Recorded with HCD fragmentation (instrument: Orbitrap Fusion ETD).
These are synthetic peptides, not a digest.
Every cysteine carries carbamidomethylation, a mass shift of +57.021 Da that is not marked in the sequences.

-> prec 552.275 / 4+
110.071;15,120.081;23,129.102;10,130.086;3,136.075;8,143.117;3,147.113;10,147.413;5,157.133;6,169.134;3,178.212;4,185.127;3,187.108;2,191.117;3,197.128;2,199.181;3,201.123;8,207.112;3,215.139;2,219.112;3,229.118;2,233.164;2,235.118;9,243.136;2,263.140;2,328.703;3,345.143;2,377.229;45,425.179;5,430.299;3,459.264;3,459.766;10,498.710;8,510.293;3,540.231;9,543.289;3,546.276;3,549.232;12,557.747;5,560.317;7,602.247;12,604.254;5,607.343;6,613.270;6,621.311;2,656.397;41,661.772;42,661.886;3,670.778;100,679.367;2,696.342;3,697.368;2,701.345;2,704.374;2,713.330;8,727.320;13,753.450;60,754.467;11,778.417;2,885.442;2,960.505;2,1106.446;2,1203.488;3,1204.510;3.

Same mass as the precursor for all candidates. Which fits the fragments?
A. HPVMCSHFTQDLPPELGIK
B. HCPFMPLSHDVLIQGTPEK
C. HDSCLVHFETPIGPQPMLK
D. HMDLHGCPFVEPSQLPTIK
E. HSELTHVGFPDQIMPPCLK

A, sequence HPVMCSHFTQDLPPELGIK.

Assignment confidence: 0.99
Peak identities: H immonium = 110.071, F immonium = 120.081, y1-H2O+ = 129.102, y1-NH3+ = 130.086, y1+ = 147.113, int PV-CO = 169.134, int PV = 197.128, int DL-CO = 201.123, int EL-CO = 215.139, int DL = 229.118, b2+ = 235.118, int EL = 243.136, y6++ = 328.703, int TQD = 345.143, y7++ = 377.229, b7++ = 425.179, y4+ = 430.299, b8++ = 498.710, int PELGI = 510.293, b9-H2O++ = 540.231, b9++ = 549.232, b10-H2O++ = 604.254, int PPELGI = 607.343, b10++ = 613.270, y6+ = 656.397, b11-H2O++ = 661.772, b11++ = 670.778, y12++ = 679.367, b12++ = 727.320, y7+ = 753.450, y7+ iso1 = 754.467